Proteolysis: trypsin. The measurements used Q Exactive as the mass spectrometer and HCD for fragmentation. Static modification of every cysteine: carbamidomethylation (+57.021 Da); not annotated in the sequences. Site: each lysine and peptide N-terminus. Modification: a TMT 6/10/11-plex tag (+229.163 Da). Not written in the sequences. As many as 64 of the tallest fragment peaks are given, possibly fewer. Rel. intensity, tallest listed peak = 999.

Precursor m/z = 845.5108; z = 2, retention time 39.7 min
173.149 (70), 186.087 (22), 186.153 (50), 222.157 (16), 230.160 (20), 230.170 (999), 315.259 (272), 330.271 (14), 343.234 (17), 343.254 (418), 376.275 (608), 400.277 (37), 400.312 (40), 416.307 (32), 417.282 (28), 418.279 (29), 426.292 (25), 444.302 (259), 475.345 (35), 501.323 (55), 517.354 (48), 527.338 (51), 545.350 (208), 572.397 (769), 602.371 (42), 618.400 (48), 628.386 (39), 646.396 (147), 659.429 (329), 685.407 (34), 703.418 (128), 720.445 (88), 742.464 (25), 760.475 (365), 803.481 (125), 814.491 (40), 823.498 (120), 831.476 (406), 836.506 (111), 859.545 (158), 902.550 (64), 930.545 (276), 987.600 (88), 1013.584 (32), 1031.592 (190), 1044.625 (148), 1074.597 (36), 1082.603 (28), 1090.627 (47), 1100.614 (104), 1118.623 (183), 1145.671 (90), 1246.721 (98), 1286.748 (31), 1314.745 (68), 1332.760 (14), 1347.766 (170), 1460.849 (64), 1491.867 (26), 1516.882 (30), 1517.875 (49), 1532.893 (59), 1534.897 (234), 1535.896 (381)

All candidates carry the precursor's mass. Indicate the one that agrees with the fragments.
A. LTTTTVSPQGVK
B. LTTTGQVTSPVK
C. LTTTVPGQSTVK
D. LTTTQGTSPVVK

Best fit: B

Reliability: very high
Assigned peaks: 186.087 (int GQ), 230.170 (tag ion), 315.259 (a1), 343.254 (b1), 376.275 (y1), 416.307 (a2), 426.292 (b2-H2O), 444.302 (b2), 475.345 (y2), 517.354 (a3), 527.338 (b3-H2O), 545.350 (b3), 572.397 (y3), 618.400 (a4), 628.386 (b4-H2O), 646.396 (b4), 659.429 (y4), 685.407 (b5-H2O), 703.418 (b5), 742.464 (y5-H2O), 760.475 (y5), 803.481 (a6), 831.476 (b6), 836.506 (prec-H2O^2+), 859.545 (y6), 902.550 (a7), 930.545 (b7), 987.600 (y7), 1013.584 (b8-H2O), 1031.592 (b8), 1044.625 (y8), 1090.627 (a9), 1100.614 (b9-H2O), 1118.623 (b9), 1145.671 (y9), 1246.721 (y10), 1286.748 (a11), 1314.745 (b11), 1347.766 (y11)